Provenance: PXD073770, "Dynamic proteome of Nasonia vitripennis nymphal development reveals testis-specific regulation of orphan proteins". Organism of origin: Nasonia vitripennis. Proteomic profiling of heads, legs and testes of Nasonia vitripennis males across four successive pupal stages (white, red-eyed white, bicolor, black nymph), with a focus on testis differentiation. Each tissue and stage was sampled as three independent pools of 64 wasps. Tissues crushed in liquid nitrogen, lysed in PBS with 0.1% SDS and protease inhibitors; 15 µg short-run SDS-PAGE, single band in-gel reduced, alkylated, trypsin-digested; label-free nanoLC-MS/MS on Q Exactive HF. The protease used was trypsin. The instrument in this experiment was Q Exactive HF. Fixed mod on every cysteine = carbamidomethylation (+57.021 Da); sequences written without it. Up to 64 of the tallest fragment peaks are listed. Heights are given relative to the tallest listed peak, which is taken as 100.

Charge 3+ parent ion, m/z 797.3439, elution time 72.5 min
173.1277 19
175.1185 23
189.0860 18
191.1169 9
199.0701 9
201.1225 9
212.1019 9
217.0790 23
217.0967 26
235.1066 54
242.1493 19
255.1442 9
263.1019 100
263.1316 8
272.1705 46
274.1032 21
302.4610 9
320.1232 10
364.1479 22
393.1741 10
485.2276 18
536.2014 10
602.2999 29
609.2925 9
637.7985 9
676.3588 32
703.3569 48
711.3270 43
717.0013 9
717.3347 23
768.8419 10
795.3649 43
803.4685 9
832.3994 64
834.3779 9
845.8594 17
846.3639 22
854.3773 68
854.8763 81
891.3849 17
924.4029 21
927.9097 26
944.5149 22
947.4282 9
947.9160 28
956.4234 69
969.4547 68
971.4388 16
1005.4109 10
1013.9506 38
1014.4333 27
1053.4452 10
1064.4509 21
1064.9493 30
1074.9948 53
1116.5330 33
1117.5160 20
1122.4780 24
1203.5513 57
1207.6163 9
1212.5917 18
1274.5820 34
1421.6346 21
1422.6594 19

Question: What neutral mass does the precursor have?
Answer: 2389.010 Da, obtained as 3 × (m/z − 1.00728).

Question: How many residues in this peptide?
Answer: Peptide length = 21 residues.

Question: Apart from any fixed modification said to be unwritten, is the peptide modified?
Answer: No, there is none to report.

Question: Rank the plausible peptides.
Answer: FDTDGFNGDFASFHETGCIPR 99%

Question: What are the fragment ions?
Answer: [(175.1185, "y1"), (272.1705, "y2"), (602.2999, "y5"), (703.3569, "y6"), (832.3994, "y7"), (969.4547, "y8"), (485.2276, "y8^2"), (1116.5330, "y9"), (1203.5513, "y10"), (1274.5820, "y11"), (637.7985, "y11^2"), (1421.6346, "y12"), (711.3270, "y12^2"), (768.8419, "y13^2"), (854.3773, "y15^2"), (927.9097, "y16^2"), (956.4234, "y17^2"), (1013.9506, "y18^2"), (1064.4509, "y19^2"), (263.1019, "b2"), (364.1479, "b3"), (536.2014, "b5"), (255.1442, "y2-17"), (845.8594, "y15-17^2"), (947.4282, "y17-18^2"), (947.9160, "y17-17^2"), (1005.4109, "y18-17^2"), (235.1066, "a2"), (189.0860, "DT-28 internal"), (199.0701, "DT-18 internal"), (217.0790, "DT internal"), (274.1032, "TDG internal"), (320.1232, "DGF internal"), (846.3639, "y15-17^2 13C"), (854.8763, "y15^2 13C"), (1064.9493, "y19^2 13C")]

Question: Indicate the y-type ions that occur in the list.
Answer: y1, y2, y5, y6, y7, y8, y9, y10, y11, y12, y13, y15, y16, y17, y18 and y19.